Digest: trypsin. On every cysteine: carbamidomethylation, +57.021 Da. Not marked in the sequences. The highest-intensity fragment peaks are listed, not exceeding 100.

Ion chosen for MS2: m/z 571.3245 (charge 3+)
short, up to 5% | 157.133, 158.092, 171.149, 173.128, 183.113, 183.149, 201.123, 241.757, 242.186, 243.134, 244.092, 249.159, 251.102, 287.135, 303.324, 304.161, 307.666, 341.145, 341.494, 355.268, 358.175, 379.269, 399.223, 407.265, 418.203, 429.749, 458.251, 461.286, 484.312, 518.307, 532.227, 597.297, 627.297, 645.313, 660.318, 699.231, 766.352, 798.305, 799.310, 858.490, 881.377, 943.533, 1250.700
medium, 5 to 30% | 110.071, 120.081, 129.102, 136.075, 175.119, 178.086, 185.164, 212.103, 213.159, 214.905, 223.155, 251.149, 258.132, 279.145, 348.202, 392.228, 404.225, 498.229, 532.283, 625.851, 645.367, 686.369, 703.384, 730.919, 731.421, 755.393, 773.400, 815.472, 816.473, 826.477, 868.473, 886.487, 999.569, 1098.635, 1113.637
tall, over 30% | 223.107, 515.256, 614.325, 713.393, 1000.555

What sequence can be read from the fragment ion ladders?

Precursor: m/z 571.3245; charge: 3+; neutral mass: 1710.952 Da.

We read the y series from the C-terminus, starting from water plus a proton (19.018):
y1 175.119: +156.101 = R
y2 304.161: +129.042 = E
y3 418.203: +114.042 = N
y4 515.256: +97.053 = P
y5 614.325: +99.069 = V
y6 713.393: +99.068 = V
y7 826.477: +113.084 = L/I
Subtract the last y ion from the whole peptide (MH+): 885.48 = an open gap

The b ions, taken from the N-terminus, build up from a proton (1.007):
b2 242.186: +241.179 = possibly K + L/I
b3 355.268: +113.082 = L/I
b4 484.312: +129.044 = E
b6 686.369: +202.057 = possibly D + S
b7 773.400: +87.031 = S
b8 886.487: +113.087 = L/I
b9 999.569: +113.082 = L/I
b10 1098.635: +99.066 = V

From these steps alone: [241.179 Da]LE[202.057 Da]SLLVVPNER. Mass does not tell L from I, so L stands for either.

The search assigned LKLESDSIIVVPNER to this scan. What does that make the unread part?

- LK: calculated 241.179, observed 241.179
- SD: calculated 202.059, observed 202.057
The peptide's calculated mass is 1710.952 Da.

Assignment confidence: 99%
Labelled peaks: 158.092 is y1-NH3; 173.128 is SI-CO internal; 175.119 is y1; 183.113 is SI-H2O internal; 185.164 is IV-CO internal; 201.123 is SI internal; 212.103 is PN internal; 213.159 is IV internal; 242.186 is b2; 243.134 is LE internal; 244.092 is NE internal; 258.132 is y4²⁺; 287.135 is y2-NH3; 304.161 is y2; 307.666 is y5²⁺; 341.145 is PNE internal; 355.268 is b3; 418.203 is y3; 484.312 is b4; 498.229 is y4-NH3; 515.256 is y4; 597.297 is y5-NH3; 614.325 is y5; 686.369 is b6; 713.393 is y6; 755.393 is b7-H2O; 773.400 is b7; 826.477 is y7; 858.490 is a8; 868.473 is b8-H2O; 886.487 is b8; 999.569 is b9; 1098.635 is b10